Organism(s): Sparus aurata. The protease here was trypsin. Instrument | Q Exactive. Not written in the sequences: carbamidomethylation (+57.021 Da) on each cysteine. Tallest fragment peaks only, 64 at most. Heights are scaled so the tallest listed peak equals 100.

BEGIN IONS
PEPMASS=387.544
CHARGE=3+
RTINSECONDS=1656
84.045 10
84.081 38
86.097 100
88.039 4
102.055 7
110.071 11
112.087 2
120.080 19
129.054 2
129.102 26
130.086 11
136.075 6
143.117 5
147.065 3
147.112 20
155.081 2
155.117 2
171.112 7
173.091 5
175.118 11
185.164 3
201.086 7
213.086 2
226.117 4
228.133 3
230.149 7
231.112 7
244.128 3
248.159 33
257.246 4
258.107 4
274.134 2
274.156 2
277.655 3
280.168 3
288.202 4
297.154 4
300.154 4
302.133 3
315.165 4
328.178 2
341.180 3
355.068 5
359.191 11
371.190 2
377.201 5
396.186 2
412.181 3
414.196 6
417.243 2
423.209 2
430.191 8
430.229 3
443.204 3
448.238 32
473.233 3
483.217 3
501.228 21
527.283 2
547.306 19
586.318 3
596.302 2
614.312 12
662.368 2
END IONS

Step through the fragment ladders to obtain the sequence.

The precursor ion (m/z 387.544, charge 3+) has a neutral mass of 1159.610 Da.

y ions, from the C-terminus, starting at water plus a proton (19.018):
y1 147.112: +128.094 = K
y2 248.159: +101.047 = T
y3 377.201: +129.042 = E
y4 448.238: +71.037 = A
y5 547.306: +99.068 = V
From the final y ion to the whole peptide (MH+): 613.31 = residues left unassigned

The b series is read from the N-terminus and starts from a proton (1.007):
b2 244.128: +243.121 = perhaps D + K, or G + W, or R + S (order unknown)
b3 315.165: +71.037 = A
b4 430.191: +115.026 = D
b5 501.228: +71.037 = A
b6 614.312: +113.084 = L/I

So far the sequence reads <243.121>ADALVAETK, with masses in place of the unread parts. Read L as L or I.

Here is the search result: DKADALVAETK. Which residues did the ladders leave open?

DK weighs 243.122, for the gap of 243.121.
Its calculated mass is 1159.608 Da, and the precursor gives 1159.610.

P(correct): 99%
Marked peaks: immonium E-H2O at 84.045 | immonium K-NH3 at 84.081 | immonium L/I at 86.097 | a1 at 88.039 | immonium E at 102.055 | y1-H2O at 129.102 | y1-NH3 at 130.086 | int VA-CO at 143.117 | y1 at 147.112 | int VA at 171.112 | int AE-CO at 173.091 | int AE at 201.086 | b2-H2O at 226.117 | y2-H2O at 230.149 | b2 at 244.128 | y2 at 248.159 | int ADA at 258.107 | y5++ at 274.156 | b3-H2O at 297.154 | int DAL at 300.154 | int AET at 302.133 | b3 at 315.165 | y3-H2O at 359.191 | int ADAL at 371.190 | y3 at 377.201 | b4-H2O at 412.181 | b4 at 430.191 | y4-H2O at 430.229 | y4 at 448.238 | a5 at 473.233 | b5-H2O at 483.217 | b5 at 501.228 | y5 at 547.306 | a6 at 586.318 | b6-H2O at 596.302 | b6 at 614.312